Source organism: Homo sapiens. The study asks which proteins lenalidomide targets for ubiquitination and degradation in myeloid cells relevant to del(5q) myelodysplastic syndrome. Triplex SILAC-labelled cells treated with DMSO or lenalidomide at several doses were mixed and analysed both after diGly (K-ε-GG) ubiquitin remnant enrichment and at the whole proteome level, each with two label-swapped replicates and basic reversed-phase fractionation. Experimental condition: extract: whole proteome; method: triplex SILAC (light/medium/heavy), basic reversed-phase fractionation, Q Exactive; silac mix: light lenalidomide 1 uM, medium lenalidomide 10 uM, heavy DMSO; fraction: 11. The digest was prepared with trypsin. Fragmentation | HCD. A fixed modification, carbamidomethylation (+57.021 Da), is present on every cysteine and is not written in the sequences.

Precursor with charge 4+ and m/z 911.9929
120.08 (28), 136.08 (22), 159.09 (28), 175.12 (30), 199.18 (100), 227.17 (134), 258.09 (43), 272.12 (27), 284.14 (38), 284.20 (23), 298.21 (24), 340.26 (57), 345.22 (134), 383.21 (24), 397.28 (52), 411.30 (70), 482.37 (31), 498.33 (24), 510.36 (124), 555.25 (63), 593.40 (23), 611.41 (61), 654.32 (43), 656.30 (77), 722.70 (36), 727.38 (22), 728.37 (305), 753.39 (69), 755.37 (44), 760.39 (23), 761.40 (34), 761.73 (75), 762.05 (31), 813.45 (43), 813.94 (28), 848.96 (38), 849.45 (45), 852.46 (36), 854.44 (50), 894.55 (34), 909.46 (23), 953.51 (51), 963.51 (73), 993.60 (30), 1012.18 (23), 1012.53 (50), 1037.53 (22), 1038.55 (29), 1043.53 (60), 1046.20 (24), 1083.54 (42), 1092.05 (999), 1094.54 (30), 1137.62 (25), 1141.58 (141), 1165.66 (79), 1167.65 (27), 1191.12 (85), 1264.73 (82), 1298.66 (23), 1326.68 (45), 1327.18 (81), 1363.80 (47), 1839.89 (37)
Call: LLLAVTPWVGDVVVPCTQASQRPAVVQTQADGLR 99%
Monoisotopic mass: 3643.9508 Da
Precursor mass error: -2.3 ppm
Bond coverage: 18 of 33
Protein: snRNA-activating protein complex subunit 4 (SNAPC4, Q5SXM2)
Organism: Homo sapiens
Peak identities:
- 175.12: y1
- 345.22: y3
- 760.39: y7
- 813.45: y15(2+)
- 848.96: y16(2+)
- 963.51: y18(2+)
- 1043.53: y19(2+)
- 1092.05: y20(2+)
- 728.37: y20(3+)
- 1141.58: y21(2+)
- 761.40: y21(3+)
- 1191.12: y22(2+)
- 1326.68: y25(2+)
- 1012.18: y28(3+)
- 227.17: b2
- 340.26: b3
- 411.30: b4
- 510.36: b5
- 611.41: b6
- 894.55: b8
- 993.60: b9
- 1165.66: b11
- 1264.73: b12
- 1363.80: b13
- 1083.54: y20-NH3(2+)
- 593.40: b6-H2O
- 199.18: a2
- 482.37: a5
- 258.09: int PC
- 272.12: int VGD
- 284.14: int PW
- 284.20: int LAV
- 298.21: int LLA
- 383.21: int PWV
- 397.28: int LLAV
- 555.25: int PWVGD
- 159.09: immonium W
- 761.73: y21(3+)+i
- 1327.18: y25(2+)+i